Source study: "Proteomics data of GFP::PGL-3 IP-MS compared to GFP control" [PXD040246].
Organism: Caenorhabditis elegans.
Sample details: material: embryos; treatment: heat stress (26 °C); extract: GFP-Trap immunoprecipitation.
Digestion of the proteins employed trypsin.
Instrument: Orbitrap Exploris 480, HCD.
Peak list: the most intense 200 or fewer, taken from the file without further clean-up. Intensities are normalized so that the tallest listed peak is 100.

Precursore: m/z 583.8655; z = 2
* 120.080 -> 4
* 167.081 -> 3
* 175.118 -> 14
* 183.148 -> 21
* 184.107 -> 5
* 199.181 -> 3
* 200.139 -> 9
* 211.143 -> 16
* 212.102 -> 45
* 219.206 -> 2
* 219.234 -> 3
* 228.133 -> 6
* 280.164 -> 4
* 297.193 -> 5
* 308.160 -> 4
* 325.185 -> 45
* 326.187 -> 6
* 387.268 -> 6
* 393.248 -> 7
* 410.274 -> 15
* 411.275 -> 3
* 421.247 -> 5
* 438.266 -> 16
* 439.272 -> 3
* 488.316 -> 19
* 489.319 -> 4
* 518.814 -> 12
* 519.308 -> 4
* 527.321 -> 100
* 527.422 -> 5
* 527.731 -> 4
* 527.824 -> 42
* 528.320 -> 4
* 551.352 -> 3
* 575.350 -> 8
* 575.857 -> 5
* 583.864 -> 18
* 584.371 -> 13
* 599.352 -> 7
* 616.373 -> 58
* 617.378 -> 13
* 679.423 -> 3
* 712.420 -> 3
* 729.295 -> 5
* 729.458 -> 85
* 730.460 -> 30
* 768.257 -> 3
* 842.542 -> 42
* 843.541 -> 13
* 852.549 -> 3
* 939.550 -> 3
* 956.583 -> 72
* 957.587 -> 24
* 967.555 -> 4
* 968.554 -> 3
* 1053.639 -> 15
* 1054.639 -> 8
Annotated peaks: y1 +R at 175.118, y3 +VL at 387.268, y4 +T at 488.316, y5 +Q at 616.373, y6 +L at 729.458, y7 +I at 842.542, y8 +N at 956.583, y9 +P at 1053.639, y9^2 at 527.321, b2 +LP at 211.143, b3 +N at 325.185, b4 +I at 438.266, b5 +L at 551.352, y5-NH3 at 599.352, y8-NH3 at 939.550, b3-NH3 at 308.160, a2 at 183.148, a3 at 297.193, a4 at 410.274, precursor-NH3^2 at 575.350, precursor^2 at 583.864, int(PN-CO) at 184.107, int(NI-CO) at 200.139, int(PN) at 212.102, int(NI) at 228.133, b3 M+1 at 326.187, a4 M+1 at 411.275, b4 M+1 at 439.272, y4 M+1 at 489.319, y9^2 M+1 at 527.824, precursor-NH3^2 M+1 at 575.857, precursor^2 M+1 at 584.371, y5 M+1 at 617.378, y6 M+1 at 730.460, y7 M+1 at 843.541, y8 M+1 at 957.587, y9 M+1 at 1054.639
Leading candidate: LPNILQTVLR
Assignment confidence: 0.99
Lower-ranked matches: none
PTMs: none | Explained intensity: 91% | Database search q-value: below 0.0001 | Species: Caenorhabditis elegans